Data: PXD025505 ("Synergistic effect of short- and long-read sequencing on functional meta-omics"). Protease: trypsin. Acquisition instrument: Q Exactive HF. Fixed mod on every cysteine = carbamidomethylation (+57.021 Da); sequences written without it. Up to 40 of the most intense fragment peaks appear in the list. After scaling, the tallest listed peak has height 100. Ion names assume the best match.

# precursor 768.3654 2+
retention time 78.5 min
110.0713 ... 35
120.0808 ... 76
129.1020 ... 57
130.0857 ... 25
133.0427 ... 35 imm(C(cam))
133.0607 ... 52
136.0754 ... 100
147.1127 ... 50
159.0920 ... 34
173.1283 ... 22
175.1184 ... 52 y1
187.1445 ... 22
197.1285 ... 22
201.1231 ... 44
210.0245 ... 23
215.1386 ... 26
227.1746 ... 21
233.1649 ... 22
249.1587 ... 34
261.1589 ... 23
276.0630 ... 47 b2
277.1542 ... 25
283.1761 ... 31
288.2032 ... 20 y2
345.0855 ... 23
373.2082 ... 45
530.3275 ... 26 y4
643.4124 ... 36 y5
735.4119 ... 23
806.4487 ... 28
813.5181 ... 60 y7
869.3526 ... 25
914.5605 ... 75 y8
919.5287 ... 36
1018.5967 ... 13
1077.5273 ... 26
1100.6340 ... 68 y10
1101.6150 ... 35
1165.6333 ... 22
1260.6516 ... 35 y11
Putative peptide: DCCGETGIIEILR [firm]
PTMs: only the fixed ones
Elemental formula: C62H106N18O23S2
Calculated monoisotopic mass: 1534.7120 Da
Backbone bonds with an ion: 8 of 12
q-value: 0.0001